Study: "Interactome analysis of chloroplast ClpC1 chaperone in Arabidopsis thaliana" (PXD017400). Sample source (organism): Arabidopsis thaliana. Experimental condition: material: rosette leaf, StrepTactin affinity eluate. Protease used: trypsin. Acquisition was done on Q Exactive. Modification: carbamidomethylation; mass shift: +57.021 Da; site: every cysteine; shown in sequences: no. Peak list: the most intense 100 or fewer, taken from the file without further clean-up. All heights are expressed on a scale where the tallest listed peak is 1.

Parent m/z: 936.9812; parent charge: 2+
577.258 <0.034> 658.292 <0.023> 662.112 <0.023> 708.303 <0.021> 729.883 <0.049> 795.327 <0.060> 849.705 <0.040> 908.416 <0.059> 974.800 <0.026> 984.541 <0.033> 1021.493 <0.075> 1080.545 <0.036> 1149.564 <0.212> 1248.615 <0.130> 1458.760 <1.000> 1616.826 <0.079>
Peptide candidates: {"NAAGTPLVQILSMSEGER": "very strong"}
Modifications: none; Formula: C78H133N23O28S; Calculated monoisotopic mass: 1871.9411 Da; Mass error: +3.6 ppm; Bonds covered: 9 of 17; Measured neutral mass: 1871.948 Da; Order not fixed by the main ion series: N1-A3, G4-T5, P6-L7, S14-R18
Labelled peaks: 577.258 y5; 708.303 y6; 729.883 y13++; 795.327 y7; 908.416 y8; 1021.493 y9; 1149.564 y10; 1248.615 y11; 1458.760 y13; 1616.826 y15